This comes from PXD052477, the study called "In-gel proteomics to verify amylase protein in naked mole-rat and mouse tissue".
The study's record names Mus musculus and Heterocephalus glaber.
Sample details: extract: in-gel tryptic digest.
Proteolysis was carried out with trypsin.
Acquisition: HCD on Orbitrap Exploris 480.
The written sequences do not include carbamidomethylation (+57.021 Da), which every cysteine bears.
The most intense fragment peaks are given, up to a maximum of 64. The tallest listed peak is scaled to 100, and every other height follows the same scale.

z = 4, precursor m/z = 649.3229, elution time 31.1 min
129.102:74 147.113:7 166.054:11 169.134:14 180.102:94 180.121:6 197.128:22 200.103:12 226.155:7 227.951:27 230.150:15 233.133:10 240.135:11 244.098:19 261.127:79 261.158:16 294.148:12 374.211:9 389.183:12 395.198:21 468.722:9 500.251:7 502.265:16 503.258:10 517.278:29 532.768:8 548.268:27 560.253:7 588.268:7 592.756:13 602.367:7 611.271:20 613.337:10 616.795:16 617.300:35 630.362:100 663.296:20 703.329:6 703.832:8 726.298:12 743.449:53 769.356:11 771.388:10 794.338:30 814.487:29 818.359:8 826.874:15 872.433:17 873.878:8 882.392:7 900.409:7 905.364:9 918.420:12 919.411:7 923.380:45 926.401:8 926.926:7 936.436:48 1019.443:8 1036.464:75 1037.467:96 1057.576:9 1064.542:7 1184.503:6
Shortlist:
* KPYQLIAQDNETEKPLDSETKM[+15.9949] (high)
Molecular formula: C111H180N28O41S
Mass error: +1.7 ppm
Explained intensity: 41%
Bonds covered: 15 of 21
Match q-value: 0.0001
Annotated peaks:
- 630.36: b5
- 743.45: b6
- 936.44: y8
- 617.30: y21++++
- 814.49: b7
- 517.28: b4
- 395.20: y3
- 611.27: y5
- 872.43: y8-CH4SO
- 502.27: PYQL internal
- 230.15: y2-CH4SO
- 826.87: y14++
- 389.18: PYQ internal
- 726.30: y6
- 918.42: y8-H2O
- 294.15: y2
- 769.36: y13++
- 166.05: y1
- 613.34: b5-NH3
- 468.72: y8++
- 1057.58: b9
- 532.77: y9++
- 818.36: y14-NH3++
- 703.83: y12-H2O++ isotope
- 602.37: a5
- 500.25: b4-NH3
- 882.39: y15-NH3++
- 919.41: y8-NH3
- 1064.54: y9
- 226.16: b2
- 703.33: y12-H2O++
Likely interfering peptide: LM[+15.9949]IEMDGTENK/2 at m/z 648.80, with y1 147.11, b2 261.13, y2 261.16, b3 374.21, b4 503.26, y5 548.27, y6 663.30, y7 794.34, y8 923.38, y9 1036.46